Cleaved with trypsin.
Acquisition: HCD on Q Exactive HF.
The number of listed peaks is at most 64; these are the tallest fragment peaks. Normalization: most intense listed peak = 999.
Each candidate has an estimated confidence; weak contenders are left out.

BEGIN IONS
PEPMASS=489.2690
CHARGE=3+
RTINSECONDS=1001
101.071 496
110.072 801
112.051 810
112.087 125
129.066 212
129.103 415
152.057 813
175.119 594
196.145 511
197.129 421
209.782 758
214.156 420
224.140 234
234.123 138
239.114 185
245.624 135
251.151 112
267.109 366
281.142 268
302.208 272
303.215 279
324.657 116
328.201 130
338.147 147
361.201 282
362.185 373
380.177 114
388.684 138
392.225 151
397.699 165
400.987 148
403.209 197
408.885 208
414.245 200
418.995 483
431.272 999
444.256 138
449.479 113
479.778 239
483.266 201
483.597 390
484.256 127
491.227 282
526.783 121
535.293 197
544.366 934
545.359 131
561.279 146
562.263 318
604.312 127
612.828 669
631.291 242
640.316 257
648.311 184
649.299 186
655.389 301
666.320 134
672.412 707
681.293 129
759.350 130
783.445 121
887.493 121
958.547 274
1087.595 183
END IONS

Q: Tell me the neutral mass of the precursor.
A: The neutral mass is 1464.785 Da, from (m/z − 1.00728) × 3.

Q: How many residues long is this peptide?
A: It contains 12 residues.

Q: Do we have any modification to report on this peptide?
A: No, there is none to report.

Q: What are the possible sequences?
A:
* QLHEASQQLQKR 99%

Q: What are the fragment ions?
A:
m/z 101.071: a1
m/z 110.072: imm H
m/z 112.087: imm R-NH3
m/z 175.119: y1
m/z 214.156: a2
m/z 224.140: b2-H2O
m/z 239.114: int. HE-CO
m/z 245.624: b4-H2O 2+
m/z 251.151: int. LH
m/z 267.109: int. HE
m/z 281.142: b5-H2O 2+
m/z 303.215: y2
m/z 324.657: b6-H2O 2+
m/z 328.201: y5-NH3 2+
m/z 338.147: int. HEA
m/z 361.201: b3-H2O
m/z 362.185: b3-NH3
m/z 388.684: b7-H2O 2+
m/z 392.225: y6-NH3 2+
m/z 397.699: b7 2+
m/z 408.885: y10 3+
m/z 414.245: y3-NH3
m/z 431.272: y3
m/z 444.256: y7 2+
m/z 479.778: y8 2+
m/z 483.266: precursor-H2O 3+
m/z 483.597: precursor-NH3 3+
m/z 491.227: b4-NH3
m/z 535.293: y9-H2O 2+
m/z 544.366: y4
m/z 561.279: b5-H2O
m/z 562.263: b5-NH3
m/z 604.312: y10-NH3 2+
m/z 612.828: y10 2+
m/z 648.311: b6-H2O
m/z 649.299: b6-NH3
m/z 655.389: y5-NH3
m/z 666.320: b6
m/z 672.412: y5
m/z 783.445: y6-NH3
m/z 887.493: y7
m/z 958.547: y8
m/z 1087.595: y9